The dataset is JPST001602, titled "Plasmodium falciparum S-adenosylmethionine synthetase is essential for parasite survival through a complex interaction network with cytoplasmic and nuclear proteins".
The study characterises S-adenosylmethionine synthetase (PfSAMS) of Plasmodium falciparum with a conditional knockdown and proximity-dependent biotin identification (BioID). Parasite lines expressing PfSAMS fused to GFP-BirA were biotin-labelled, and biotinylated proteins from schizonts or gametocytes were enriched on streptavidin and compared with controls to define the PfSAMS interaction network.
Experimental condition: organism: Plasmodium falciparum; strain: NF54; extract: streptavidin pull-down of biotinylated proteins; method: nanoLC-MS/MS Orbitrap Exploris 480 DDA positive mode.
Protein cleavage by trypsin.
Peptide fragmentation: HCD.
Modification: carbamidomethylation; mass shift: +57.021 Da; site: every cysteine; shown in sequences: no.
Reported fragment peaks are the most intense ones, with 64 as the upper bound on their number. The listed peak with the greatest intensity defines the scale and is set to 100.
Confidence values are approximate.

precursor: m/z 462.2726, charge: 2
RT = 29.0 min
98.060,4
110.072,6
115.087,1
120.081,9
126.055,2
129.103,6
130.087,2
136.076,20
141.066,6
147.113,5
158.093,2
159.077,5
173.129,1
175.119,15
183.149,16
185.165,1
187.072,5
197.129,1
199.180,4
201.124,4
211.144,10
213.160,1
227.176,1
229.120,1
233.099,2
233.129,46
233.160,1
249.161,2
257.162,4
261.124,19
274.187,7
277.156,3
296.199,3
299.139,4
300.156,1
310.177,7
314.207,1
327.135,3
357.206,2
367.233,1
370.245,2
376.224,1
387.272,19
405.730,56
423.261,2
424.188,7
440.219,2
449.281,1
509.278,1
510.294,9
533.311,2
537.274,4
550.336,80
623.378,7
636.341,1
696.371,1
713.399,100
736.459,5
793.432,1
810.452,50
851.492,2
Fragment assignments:
175.119: y1 +R
274.187: y2 +V
387.272: y3 +L
550.336: y4 +Y
713.399: y5 +Y
357.206: y5^2
810.452: y6 +P
405.730: y6^2
211.144: b2 +LP
537.274: b4 +YY
158.093: y1-NH3
257.162: y2-NH3
370.245: y3-NH3
533.311: y4-NH3
696.371: y5-NH3
793.432: y6-NH3
183.149: a2
509.278: a4
185.165: internal LV-CO
213.160: internal LV
233.129: internal PY-CO
249.161: internal YL-CO
261.124: internal PY
277.156: internal YL
299.139: internal YY-CO
327.135: internal YY
376.224: internal YLV
424.188: internal PYY
440.219: internal YYL
636.341: internal PYYLV
136.076: imm. Y
Call: LPYYLVR
Estimated confidence: 0.99
Not ruled out: -
Mods: none | Elemental formula: C46H70N10O10 | Calculated monoisotopic mass: 922.5276 Da | Explained intensity: 82% | Cleavages seen: 6 of 6 | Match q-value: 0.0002 | Observed mass: 922.531 Da